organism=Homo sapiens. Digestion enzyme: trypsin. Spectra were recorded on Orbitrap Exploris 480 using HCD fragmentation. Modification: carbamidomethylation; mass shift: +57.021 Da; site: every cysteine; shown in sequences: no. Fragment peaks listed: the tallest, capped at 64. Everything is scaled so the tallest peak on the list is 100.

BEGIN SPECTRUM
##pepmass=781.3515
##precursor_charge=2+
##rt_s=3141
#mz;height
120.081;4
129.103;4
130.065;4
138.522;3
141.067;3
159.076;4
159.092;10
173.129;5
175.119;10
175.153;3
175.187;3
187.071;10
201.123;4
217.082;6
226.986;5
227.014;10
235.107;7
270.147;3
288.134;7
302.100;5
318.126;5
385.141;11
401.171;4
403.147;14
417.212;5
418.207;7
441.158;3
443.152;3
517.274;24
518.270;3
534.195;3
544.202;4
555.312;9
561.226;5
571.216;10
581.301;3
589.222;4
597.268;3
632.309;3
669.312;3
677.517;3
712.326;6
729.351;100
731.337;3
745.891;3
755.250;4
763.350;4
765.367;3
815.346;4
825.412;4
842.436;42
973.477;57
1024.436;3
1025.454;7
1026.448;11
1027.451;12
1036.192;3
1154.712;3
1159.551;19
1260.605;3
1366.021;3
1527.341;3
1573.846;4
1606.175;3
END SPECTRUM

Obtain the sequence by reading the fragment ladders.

Precursor m/z 781.3515, charge 2+, neutral mass 1560.688 Da.

Reading the y ions from the C-terminus, with water plus a proton (19.018) as the start:
y1 175.119: +156.101 = R
y3 418.207: +243.088 = tentatively D + Q, or E + N, or G + W, order unknown
y4 517.274: +99.067 = V
y5 632.309: +115.035 = D
y6 729.351: +97.042 = P
y7 842.436: +113.085 = L/I
y8 973.477: +131.041 = M
y9 1159.551: +186.074 = W
y10 1260.605: +101.054 = T
Remainder from the last y ion to MH+: 301.09 = tentatively D + W, order unknown

In the b series, reading runs from the N-terminus and begins at a proton (1.007):
b? 187.071: +186.064 = tentatively W, or A + D, or E + G, order unknown
b? 302.100: +115.029 = D
b? 403.147: +101.047 = T
b? 589.222: +186.075 = W

Partial sequence: (186.064 Da)DTWMLPDV(243.088 Da)R. Leu and Ile weigh the same, so both are written L.

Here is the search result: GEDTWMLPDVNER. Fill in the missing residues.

The gap of 186.064 is GE, calculated 186.064.
The gap of 243.088 is NE, calculated 243.086.
The whole peptide comes to 1560.688 Da, against 1560.688 measured.

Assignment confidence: very high, 99%
Peak assignments: 159.076 -> a2+; 159.092 -> imm W; 175.119 -> y1+; 187.071 -> b2+; 217.082 -> internal DT; 288.134 -> internal TW; 302.100 -> b3+; 318.126 -> internal WM; 385.141 -> b4-H2O+; 401.171 -> y3-NH3+; 403.147 -> b4+; 418.207 -> y3+; 517.274 -> y4+; 571.216 -> b5-H2O+; 589.222 -> b5+; 632.309 -> y5+; 712.326 -> y6-NH3+; 729.351 -> y6+; 815.346 -> b7-H2O+; 825.412 -> y7-NH3+; 842.436 -> y7+; 973.477 -> y8+; 1159.551 -> y9+; 1260.605 -> y10+